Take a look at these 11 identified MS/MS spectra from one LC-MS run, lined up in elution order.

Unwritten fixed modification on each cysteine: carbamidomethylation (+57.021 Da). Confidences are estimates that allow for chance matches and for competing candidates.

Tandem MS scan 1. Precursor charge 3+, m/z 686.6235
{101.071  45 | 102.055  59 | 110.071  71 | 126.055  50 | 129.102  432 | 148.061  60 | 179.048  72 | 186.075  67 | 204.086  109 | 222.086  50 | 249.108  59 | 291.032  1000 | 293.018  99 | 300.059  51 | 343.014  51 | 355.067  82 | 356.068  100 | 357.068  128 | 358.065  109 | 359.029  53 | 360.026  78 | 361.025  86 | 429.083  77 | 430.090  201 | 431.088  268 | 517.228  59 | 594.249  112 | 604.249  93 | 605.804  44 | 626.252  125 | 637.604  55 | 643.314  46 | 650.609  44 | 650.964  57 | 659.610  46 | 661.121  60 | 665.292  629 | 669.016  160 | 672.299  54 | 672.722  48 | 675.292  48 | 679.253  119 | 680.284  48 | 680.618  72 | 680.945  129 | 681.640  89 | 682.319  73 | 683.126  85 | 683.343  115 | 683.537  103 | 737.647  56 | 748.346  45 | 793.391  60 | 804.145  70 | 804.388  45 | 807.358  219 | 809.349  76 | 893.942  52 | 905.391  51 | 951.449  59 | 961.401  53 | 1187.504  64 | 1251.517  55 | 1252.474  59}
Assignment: TRCCTKPESERM(+15.99)PCTE, high
Peaks accounted for:
- 148.061: y1
- 249.108: y2
- 1251.517: y10
- 626.252: y10^2
- 679.253: b5
- 807.358: b6
- 517.228: b8^2
- 905.391: b14^2
- 961.401: y8-CH4SO
- 1187.504: y10-CH4SO
- 594.249: y10-CH4SO^2
- 665.292: precursor-CH4SO^3
- 680.618: precursor-H2O^3
- 680.945: precursor-NH3^3
- 102.055: imm(E)

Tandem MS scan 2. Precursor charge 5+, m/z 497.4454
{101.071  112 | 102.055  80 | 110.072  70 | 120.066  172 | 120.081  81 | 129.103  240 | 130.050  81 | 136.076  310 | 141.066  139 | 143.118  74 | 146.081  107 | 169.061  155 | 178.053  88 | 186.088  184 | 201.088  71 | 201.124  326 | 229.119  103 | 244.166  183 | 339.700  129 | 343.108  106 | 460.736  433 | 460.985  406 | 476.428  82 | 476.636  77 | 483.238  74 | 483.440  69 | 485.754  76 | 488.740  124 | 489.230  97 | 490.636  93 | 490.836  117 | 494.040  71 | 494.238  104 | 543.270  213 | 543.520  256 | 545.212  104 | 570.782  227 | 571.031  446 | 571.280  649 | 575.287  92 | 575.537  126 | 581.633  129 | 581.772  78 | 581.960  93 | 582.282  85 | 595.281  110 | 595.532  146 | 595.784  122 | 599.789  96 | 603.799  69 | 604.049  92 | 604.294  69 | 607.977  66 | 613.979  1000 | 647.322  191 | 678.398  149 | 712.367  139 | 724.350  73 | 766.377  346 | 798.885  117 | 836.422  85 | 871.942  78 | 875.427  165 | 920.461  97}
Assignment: ANQCAVPAKDRVDCGYPHVTPK, high
Peaks accounted for:
- 244.166: y2
- 678.398: y6
- 339.700: y6^2
- 836.422: y14^2
- 871.942: y15^2
- 581.633: y15^3
- 920.461: y16^2
- 613.979: y16^3
- 483.238: y21^5
- 186.088: b2
- 545.212: b5
- 129.103: y1-H2O
- 169.061: b2-NH3
- 647.322: b12-NH3^2
- 494.040: precursor-NH3^5
- 101.071: imm(Q)
- 110.072: imm(H)
- 136.076: imm(Y)
- 483.440: y21^5+i
- 494.238: precursor-NH3^5+i

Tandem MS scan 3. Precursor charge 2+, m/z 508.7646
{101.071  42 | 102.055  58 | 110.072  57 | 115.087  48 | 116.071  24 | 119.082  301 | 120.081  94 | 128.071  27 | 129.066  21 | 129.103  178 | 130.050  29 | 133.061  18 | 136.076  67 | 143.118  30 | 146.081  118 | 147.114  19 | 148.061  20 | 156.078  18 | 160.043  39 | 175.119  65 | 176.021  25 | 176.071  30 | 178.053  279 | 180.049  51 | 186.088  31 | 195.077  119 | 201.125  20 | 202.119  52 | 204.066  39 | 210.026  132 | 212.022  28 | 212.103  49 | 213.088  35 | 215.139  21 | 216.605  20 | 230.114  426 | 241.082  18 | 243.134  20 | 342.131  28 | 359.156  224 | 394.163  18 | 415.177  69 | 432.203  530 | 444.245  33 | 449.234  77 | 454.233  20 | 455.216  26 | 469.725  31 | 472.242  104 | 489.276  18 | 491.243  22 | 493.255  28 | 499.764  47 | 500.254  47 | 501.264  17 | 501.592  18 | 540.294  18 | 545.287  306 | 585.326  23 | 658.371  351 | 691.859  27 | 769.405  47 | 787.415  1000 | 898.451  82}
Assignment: TQEIIPCR, very high
Peaks accounted for:
- 175.119: y1
- 432.203: y3
- 545.287: y4
- 658.371: y5
- 787.415: y6
- 230.114: b2
- 359.156: b3
- 472.242: b4
- 585.326: b5
- 415.177: y3-NH3
- 769.405: y6-H2O
- 898.451: y7-NH3
- 449.234: y7-H2O^2
- 212.103: b2-H2O
- 213.088: b2-NH3
- 342.131: b3-NH3
- 454.233: b4-H2O
- 455.216: b4-NH3
- 202.119: a2
- 444.245: a4
- 499.764: precursor-H2O^2
- 500.254: precursor-NH3^2
- 215.139: int EI-CO
- 243.134: int EI
- 101.071: imm(Q)
- 102.055: imm(E)

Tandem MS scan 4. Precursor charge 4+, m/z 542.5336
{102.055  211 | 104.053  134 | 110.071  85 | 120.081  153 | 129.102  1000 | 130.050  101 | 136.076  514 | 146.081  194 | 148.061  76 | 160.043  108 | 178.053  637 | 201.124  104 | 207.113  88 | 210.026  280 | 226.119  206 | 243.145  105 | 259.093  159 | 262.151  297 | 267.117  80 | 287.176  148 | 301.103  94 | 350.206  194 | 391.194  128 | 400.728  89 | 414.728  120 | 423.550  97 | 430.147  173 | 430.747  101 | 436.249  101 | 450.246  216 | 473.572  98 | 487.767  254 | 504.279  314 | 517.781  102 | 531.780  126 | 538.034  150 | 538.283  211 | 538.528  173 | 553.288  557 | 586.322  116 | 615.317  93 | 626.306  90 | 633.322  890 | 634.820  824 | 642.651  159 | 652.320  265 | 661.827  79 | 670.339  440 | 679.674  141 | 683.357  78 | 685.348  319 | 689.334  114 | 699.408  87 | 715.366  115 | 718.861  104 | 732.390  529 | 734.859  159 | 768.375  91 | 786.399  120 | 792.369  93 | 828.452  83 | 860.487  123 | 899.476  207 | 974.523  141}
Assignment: IKKDVDEAYMNKVELESR, very high
Peaks accounted for:
- 262.151: y2
- 391.194: y3
- 504.279: y4
- 633.322: y5
- 732.390: y6
- 860.487: y7
- 430.747: y7^2
- 974.523: y8
- 487.767: y8^2
- 553.288: y9^2
- 634.820: y10^2
- 423.550: y10^3
- 670.339: y11^2
- 734.859: y12^2
- 792.369: y13^2
- 642.651: y16^3
- 685.348: y17^3
- 699.408: b6
- 350.206: b6^2
- 828.452: b7
- 414.728: b7^2
- 450.246: b8^2
- 531.780: b9^2
- 615.317: y5-H2O
- 715.366: y6-NH3
- 626.306: y10-NH3^2
- 661.827: y11-NH3^2
- 538.034: precursor-H2O^4
- 538.283: precursor-NH3^4
- 243.145: int NK
- 102.055: imm(E)
- 104.053: imm(M)
- 136.076: imm(Y)

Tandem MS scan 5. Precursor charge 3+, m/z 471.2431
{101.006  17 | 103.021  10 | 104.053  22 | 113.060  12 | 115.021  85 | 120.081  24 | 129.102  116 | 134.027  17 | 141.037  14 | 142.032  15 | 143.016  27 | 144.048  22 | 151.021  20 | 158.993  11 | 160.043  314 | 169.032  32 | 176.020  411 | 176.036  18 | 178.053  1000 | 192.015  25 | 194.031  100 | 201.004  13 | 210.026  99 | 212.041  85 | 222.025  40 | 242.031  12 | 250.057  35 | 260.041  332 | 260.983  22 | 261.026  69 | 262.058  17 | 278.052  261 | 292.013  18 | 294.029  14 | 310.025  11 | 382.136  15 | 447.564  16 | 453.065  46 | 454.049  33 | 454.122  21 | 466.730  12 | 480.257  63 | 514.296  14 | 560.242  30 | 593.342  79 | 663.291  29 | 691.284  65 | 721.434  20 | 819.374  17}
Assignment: NRDSSMKLSFRA, high
Peaks accounted for:
- 480.257: y4
- 593.342: y5
- 721.434: y6
- 560.242: b5
- 691.284: b6
- 819.374: b7
- 466.730: b8^2
- 663.291: a6
- 104.053: imm(M)
- 120.081: imm(F)

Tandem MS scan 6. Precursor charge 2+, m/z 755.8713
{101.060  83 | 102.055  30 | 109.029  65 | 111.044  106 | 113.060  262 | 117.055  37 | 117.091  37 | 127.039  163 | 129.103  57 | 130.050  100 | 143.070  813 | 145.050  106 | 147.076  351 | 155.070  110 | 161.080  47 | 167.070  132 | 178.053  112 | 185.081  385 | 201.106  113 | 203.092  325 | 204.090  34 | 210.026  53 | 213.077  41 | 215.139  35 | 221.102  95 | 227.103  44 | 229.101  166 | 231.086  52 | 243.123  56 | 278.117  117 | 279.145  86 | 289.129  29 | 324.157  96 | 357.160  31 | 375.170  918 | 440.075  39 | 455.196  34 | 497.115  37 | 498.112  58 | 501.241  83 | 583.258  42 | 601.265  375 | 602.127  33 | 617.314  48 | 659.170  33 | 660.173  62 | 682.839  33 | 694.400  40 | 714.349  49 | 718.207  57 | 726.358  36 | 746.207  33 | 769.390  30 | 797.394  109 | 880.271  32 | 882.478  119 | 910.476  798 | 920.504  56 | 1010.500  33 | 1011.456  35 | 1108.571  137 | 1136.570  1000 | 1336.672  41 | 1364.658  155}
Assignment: TDGARPQALPEPMQ, very high
Peaks accounted for:
- 147.076: y1
- 278.117: y2
- 375.170: y3
- 601.265: y5
- 714.349: y6
- 1010.500: y9
- 501.241: b5
- 726.358: b7
- 797.394: b8
- 910.476: b9
- 1136.570: b11
- 617.314: b12^2
- 1364.658: b13
- 682.839: b13^2
- 130.050: y1-NH3
- 357.160: y3-H2O
- 583.258: y5-H2O
- 769.390: a8
- 882.478: a9
- 1108.571: a11
- 1336.672: a13
- 201.106: int PM-CO
- 227.103: int PE
- 229.101: int PM
- 324.157: int PEP
- 455.196: int PEPM
- 102.055: imm(E)

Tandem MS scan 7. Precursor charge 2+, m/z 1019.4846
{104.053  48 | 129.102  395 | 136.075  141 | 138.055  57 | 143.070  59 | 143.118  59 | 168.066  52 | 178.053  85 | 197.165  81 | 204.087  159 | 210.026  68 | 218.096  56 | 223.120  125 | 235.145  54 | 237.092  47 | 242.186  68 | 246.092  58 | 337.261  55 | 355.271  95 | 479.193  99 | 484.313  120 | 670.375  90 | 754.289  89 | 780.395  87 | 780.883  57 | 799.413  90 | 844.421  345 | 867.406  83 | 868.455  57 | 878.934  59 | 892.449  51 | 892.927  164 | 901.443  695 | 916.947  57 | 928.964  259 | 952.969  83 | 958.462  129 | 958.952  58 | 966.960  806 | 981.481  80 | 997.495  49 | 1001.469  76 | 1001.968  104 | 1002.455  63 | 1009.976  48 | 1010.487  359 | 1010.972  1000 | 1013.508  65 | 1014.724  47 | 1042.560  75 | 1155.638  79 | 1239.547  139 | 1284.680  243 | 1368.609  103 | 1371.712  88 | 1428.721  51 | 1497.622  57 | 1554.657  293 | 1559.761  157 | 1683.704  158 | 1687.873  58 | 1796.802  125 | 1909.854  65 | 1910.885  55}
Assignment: KLLEGEESRLESGMQNMS, very high
Peaks accounted for:
- 237.092: y2
- 479.193: y4
- 754.289: y7
- 1239.547: y11
- 1368.609: y12
- 1497.622: y13
- 1554.657: y14
- 1683.704: y15
- 1796.802: y16
- 1909.854: y17
- 242.186: b2
- 355.271: b3
- 484.313: b4
- 670.375: b6
- 799.413: b7
- 1042.560: b9
- 1155.638: b10
- 1284.680: b11
- 1371.712: b12
- 1428.721: b13
- 1559.761: b14
- 780.395: b14^2
- 844.421: b15^2
- 901.443: b16^2
- 966.960: b17^2
- 337.261: b3-H2O
- 868.455: b8-H2O
- 892.449: b16-H2O^2
- 892.927: b16-NH3^2
- 958.462: b17-NH3^2
- 1010.487: precursor-H2O^2
- 1010.972: precursor-NH3^2
- 218.096: int NM-CO
- 246.092: int NM
- 104.053: imm(M)

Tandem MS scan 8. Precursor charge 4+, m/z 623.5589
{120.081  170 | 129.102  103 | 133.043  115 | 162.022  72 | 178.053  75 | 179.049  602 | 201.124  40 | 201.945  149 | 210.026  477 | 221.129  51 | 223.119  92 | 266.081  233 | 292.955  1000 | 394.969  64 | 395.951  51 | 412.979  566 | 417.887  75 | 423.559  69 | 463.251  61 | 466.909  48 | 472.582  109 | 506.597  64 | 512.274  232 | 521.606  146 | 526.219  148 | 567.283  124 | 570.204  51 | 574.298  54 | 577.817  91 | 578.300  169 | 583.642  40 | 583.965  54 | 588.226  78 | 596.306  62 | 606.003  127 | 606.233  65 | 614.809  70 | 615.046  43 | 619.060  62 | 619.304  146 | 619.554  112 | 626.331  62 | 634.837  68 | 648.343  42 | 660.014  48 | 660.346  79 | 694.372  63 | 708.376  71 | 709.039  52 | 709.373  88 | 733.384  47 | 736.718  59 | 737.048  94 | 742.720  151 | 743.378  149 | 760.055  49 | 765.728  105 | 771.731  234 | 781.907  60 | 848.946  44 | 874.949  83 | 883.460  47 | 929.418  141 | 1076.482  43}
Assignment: APRERKAGCKNFFWKTFTSC, very high
Peaks accounted for:
- 179.049: y1
- 266.081: y2
- 929.418: y7
- 1076.482: y8
- 577.817: b10^2
- 634.837: b11^2
- 423.559: b11^3
- 708.376: b12^2
- 472.582: b12^3
- 781.907: b13^2
- 521.606: b13^3
- 874.949: b14^2
- 626.331: b15^3
- 660.014: b16^3
- 709.039: b17^3
- 742.720: b18^3
- 771.731: b19^3
- 619.060: precursor-H2O^4
- 619.304: precursor-NH3^4
- 120.081: imm(F)
- 133.043: imm(C(cam))
- 619.554: precursor-NH3^4+i
- 660.346: b16^3+i
- 709.373: b17^3+i

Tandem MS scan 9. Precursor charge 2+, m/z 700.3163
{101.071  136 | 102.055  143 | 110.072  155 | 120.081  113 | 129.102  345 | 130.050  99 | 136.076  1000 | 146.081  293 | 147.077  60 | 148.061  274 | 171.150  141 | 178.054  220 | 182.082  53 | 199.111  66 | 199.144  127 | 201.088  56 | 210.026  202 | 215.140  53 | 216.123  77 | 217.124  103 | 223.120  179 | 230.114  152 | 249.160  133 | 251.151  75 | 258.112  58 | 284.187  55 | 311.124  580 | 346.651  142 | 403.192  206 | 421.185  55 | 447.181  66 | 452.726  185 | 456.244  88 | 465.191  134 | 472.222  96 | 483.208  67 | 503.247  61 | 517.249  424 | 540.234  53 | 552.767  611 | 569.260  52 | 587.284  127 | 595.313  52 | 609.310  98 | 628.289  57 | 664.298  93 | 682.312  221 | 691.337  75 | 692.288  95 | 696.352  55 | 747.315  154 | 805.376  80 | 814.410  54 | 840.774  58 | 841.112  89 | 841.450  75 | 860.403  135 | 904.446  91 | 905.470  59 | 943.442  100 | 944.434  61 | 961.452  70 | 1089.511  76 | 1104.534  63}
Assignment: VVEQMCITQYE, very high
Peaks accounted for:
- 148.061: y1
- 311.124: y2
- 540.234: y4
- 199.144: b2
- 456.244: b4
- 587.284: b5
- 747.315: b6
- 860.403: b7
- 961.452: b8
- 1089.511: b9
- 130.050: y1-H2O
- 943.442: b8-H2O
- 944.434: b8-NH3
- 171.150: a2
- 101.071: imm(Q)
- 102.055: imm(E)
- 136.076: imm(Y)

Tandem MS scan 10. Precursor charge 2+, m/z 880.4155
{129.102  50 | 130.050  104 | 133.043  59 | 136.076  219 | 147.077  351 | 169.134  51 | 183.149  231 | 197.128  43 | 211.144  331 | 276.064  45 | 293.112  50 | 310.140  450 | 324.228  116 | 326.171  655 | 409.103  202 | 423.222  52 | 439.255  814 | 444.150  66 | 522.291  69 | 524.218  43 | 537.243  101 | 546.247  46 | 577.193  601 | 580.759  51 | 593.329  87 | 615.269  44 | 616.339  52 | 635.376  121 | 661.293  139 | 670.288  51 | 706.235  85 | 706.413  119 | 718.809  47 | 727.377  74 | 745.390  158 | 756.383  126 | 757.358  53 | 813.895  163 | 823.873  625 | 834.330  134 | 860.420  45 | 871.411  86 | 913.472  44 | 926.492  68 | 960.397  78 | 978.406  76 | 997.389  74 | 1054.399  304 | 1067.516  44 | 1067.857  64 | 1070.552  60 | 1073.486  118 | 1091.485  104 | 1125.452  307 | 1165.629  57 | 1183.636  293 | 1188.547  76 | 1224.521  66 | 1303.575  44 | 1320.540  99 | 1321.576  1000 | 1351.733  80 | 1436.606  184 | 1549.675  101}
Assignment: IPLDPVAGYKEPACDD, very high
Peaks accounted for:
- 409.103: y3
- 577.193: y5
- 706.235: y6
- 834.330: y7
- 997.389: y8
- 1125.452: y10
- 1224.521: y11
- 1321.576: y12
- 661.293: y12^2
- 1436.606: y13
- 718.809: y13^2
- 1549.675: y14
- 823.873: y15^2
- 211.144: b2
- 324.228: b3
- 439.255: b4
- 635.376: b6
- 706.413: b7
- 926.492: b9
- 1183.636: b11
- 1351.733: b13
- 756.383: b14^2
- 813.895: b15^2
- 1165.629: b11-H2O
- 183.149: a2
- 871.411: precursor-H2O^2
- 169.134: int PV-CO
- 197.128: int PV
- 276.064: int CD
- 326.171: int PLD
- 522.291: int PLDPV
- 593.329: int PLDPVA
- 133.043: imm(C(cam))
- 136.076: imm(Y)
Looks chimeric with: IVEQCCTSICSLYQ (2+), giving y1 147.077, y2 310.140, y3 423.222, y5 670.288, b8 978.406, b9 1091.485

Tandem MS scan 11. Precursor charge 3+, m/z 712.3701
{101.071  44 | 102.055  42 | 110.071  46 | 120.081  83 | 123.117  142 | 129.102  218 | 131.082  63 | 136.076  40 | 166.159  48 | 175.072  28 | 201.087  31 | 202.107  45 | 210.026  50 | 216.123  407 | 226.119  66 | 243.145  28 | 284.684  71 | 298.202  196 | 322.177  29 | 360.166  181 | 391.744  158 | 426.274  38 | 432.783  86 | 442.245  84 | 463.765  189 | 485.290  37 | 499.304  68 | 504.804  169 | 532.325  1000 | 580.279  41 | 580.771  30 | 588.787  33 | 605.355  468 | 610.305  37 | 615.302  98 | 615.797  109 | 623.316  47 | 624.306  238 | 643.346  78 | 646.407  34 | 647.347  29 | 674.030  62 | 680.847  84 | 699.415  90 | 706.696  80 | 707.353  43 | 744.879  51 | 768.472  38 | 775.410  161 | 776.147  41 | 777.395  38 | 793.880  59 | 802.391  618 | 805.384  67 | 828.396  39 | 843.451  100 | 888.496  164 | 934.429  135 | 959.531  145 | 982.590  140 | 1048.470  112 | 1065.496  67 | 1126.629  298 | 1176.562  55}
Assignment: DSGFREIENKAIQDPRLF, high
Peaks accounted for:
- 532.325: y4
- 647.347: y5
- 775.410: y6
- 888.496: y7
- 959.531: y8
- 674.030: y17^3
- 805.384: b7
- 934.429: b8
- 1048.470: b9
- 1176.562: b10
- 588.787: b10^2
- 624.306: b11^2
- 680.847: b12^2
- 744.879: b13^2
- 802.391: b14^2
- 580.279: b10-NH3^2
- 615.302: b11-H2O^2
- 615.797: b11-NH3^2
- 793.880: b14-NH3^2
- 175.072: a2
- 777.395: a7
- 706.696: precursor-NH3^3
- 243.145: int NK
- 101.071: imm(Q)
- 102.055: imm(E)
- 120.081: imm(F)

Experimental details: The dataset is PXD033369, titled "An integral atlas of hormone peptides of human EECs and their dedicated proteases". Sample organism: Homo sapiens. Conditions of this sample: genotype: wild type. Digestion protocol: none (no protease). Measured on Orbitrap Exploris 480.